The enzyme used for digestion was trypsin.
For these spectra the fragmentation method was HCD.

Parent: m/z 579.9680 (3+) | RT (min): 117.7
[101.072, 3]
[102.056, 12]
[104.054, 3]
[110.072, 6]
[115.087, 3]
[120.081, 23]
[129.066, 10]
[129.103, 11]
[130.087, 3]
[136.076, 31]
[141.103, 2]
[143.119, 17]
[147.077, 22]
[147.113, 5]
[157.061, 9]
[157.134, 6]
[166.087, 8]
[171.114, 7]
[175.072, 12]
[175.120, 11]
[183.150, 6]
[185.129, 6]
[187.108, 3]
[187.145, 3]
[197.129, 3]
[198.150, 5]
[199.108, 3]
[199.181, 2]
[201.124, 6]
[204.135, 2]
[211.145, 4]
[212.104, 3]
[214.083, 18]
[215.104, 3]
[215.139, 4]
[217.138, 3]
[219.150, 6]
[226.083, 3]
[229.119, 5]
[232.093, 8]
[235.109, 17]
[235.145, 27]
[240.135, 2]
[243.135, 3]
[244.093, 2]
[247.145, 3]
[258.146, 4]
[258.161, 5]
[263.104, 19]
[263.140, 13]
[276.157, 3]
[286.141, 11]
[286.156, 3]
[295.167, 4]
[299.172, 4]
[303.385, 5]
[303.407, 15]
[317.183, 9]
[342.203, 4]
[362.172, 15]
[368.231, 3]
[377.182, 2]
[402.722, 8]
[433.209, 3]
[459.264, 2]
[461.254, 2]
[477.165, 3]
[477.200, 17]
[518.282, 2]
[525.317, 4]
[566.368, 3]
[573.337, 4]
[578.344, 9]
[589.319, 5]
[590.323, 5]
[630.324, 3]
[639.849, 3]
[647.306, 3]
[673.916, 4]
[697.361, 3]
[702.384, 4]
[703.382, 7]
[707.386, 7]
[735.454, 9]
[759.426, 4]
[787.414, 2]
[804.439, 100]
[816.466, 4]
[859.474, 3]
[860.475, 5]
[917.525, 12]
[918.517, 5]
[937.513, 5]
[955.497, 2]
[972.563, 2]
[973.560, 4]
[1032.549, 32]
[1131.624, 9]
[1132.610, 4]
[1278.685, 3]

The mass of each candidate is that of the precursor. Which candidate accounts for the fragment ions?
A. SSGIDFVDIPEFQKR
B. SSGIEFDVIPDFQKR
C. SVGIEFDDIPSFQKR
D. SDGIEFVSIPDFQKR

Candidate A: SSGIDFVDIPEFQKR.

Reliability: 0.99
Annotation:
y1+: 175.120
y4+: 578.344
y5+: 707.386
y6+: 804.439
y6++: 402.722
y7+: 917.525
y7++: 459.264
y8+: 1032.549
y9+: 1131.624
y10+: 1278.685
y10++: 639.849
y11++: 697.361
b2+: 175.072
b3+: 232.093
y6-NH3+: 787.414
b2-H2O+: 157.061
b3-H2O+: 214.083
a2+: 147.077
int(SGI-H2O): 240.135
int(SGI): 258.146
int(GID): 286.141
int(DFV): 362.172
int(GIDF): 433.209
int(DFVD): 477.200
int(PEFQK): 630.324
Q immonium: 101.072
E immonium: 102.056
F immonium: 120.081